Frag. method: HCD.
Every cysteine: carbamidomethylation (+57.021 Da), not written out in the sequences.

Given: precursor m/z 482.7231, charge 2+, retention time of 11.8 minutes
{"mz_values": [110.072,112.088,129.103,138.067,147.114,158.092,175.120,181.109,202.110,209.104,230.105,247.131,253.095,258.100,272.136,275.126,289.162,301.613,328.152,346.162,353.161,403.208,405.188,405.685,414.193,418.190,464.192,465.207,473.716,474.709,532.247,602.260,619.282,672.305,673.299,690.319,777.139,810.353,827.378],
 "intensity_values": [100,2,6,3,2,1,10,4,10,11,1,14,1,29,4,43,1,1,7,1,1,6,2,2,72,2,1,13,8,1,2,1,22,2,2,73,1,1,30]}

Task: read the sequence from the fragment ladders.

The precursor ion (m/z 482.7231, charge 2+) has a neutral mass of 963.432 Da.

The y ions, taken from the C-terminus, build up from water plus a proton (19.018):
y1 175.120: +156.102 = R
y2 289.162: +114.042 = N
y3 403.208: +114.046 = N
y4 532.247: +129.039 = E
y5 619.282: +87.035 = S
y6 690.319: +71.037 = A
y7 827.378: +137.059 = H
Delta (MH+ - last y): 137.06 = H

b series, reading in from the N-terminus, initial value a proton (1.007):
b2 275.126: +274.119 = a gap consistent with H + H
b3 346.162: +71.036 = A

HHASENNR is the matched peptide, and its calculated mass is 963.427 Da.

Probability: 0.99
Fragment assignments: 110.072 imm. H, 112.088 imm. R-17, 158.092 y1-17, 175.120 y1, 181.109 int(HA-28), 209.104 int(HA), 247.131 a2, 272.136 y2-17, 275.126 b2, 289.162 y2, 328.152 b3-18, 346.162 b3, 403.208 y3, 405.188 y7-18(2+), 405.685 y7-17(2+), 414.193 y7(2+), 473.716 precursor-18(2+), 532.247 y4, 602.260 y5-17, 619.282 y5, 672.305 y6-18, 673.299 y6-17, 690.319 y6, 810.353 y7-17, 827.378 y7